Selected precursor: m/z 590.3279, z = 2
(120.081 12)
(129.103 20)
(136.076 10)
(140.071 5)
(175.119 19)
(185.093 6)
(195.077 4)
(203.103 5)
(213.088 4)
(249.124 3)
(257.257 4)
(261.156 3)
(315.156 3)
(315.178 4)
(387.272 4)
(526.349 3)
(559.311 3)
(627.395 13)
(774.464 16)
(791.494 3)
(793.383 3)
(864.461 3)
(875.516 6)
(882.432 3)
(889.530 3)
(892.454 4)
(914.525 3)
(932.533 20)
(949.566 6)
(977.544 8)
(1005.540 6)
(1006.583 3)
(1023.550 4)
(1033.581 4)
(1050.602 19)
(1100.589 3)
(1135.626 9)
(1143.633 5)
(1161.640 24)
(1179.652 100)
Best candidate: ETGTFTRVLR 99%
PTMs: none; Chemical formula: C51H86N16O16; Calculated mass: 1178.6408 Da; Explained intensity: 68%; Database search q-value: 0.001; Protein: THO complex subunit 6 (THOC6, Q86W42); Measured neutral mass: 1178.641 Da; Order not fixed by the main ion series: G3-T4, F5-R7
Fragment annotation:
(120.081 12) immonium F
(129.103 20) none
(136.076 10) none
(140.071 5) none
(175.119 19) y1
(185.093 6) none
(195.077 4) none
(203.103 5) a2
(213.088 4) b2-H2O
(249.124 3) none
(257.257 4) none
(261.156 3) none
(315.156 3) none
(315.178 4) none
(387.272 4) y3
(526.349 3) y4-NH3
(559.311 3) none
(627.395 13) y5-NH3
(774.464 16) y6-NH3
(791.494 3) y6
(793.383 3) b7
(864.461 3) a8
(875.516 6) y7-NH3
(882.432 3) none
(889.530 3) none
(892.454 4) b8
(914.525 3) none
(932.533 20) y8-NH3
(949.566 6) y8
(977.544 8) a9
(1005.540 6) b9
(1006.583 3) none
(1023.550 4) none
(1033.581 4) y9-NH3
(1050.602 19) y9
(1100.589 3) none
(1135.626 9) none
(1143.633 5) none
(1161.640 24) none
(1179.652 100) precursor

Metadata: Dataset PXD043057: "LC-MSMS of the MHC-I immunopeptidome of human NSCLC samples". Organism(s): Homo sapiens. The sample: material: lung tumor tissue; clinical group: non-small cell lung carcinoma; extract: MHC class I immunoprecipitation (W6/32), eluted peptides. No protease was used to prepare these peptides. Acquired on orbitrap.